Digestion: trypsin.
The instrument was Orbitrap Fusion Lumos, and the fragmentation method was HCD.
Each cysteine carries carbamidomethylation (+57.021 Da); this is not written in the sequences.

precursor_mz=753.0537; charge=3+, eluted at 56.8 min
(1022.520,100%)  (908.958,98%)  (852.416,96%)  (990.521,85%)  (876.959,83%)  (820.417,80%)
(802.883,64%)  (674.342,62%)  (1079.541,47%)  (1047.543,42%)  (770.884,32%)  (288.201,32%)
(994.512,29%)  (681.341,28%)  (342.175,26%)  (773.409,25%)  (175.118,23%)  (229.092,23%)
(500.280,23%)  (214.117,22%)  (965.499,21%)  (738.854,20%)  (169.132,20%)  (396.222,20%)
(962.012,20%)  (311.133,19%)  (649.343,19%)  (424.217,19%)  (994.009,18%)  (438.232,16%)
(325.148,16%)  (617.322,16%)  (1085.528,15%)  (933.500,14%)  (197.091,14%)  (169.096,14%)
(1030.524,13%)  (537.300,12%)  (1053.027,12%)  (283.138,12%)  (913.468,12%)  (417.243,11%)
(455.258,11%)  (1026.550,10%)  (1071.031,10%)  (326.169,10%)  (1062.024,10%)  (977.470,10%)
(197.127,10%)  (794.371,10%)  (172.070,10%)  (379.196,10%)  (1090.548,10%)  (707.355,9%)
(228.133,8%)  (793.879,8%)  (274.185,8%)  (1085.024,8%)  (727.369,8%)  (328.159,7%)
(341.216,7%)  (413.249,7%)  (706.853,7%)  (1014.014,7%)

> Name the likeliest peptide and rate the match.
VNGGLLVQDRDLGM[Oxidation]VGAEELR, 99%

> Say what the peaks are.
int NG 172.070
y1 175.118
b2-17 197.091
b2 214.117
int VQ 228.133
int NGG 229.092
y2 288.201
b4-17 311.133
b4 328.159
int LVQ 341.216
int NGGL 342.175
y3 417.243
b5-17 424.217
b6-17 537.300
y5 617.322
y12-64^2 649.343
y6 674.342
y12^2 681.341
y13-64^2 706.853
y13-64^2 isotope 707.355
y13^2 738.854
y14-64^2 770.884
y7 773.409
y14-18^2 793.879
y14-17^2 794.371
y14^2 802.883
y15-64^2 820.417
y15^2 852.416
y16-64^2 876.959
y16^2 908.958
y9-64 913.468
y17-64^2 933.500
y18-64^2 962.012
y17^2 965.499
y9 977.470
y19-64^2 990.521
y18^2 994.009
y18^2 isotope 994.512
y19-17^2 1014.014
y19^2 1022.520
y10-64 1026.550
y20-64^2 1047.543
y20-17^2 1071.031
y20^2 1079.541
y10 1090.548

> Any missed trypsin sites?
Total missed: 1 (after R10).

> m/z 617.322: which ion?
m/z 617.322, ion y5, the last 5 residues (AEELR), charge 1+.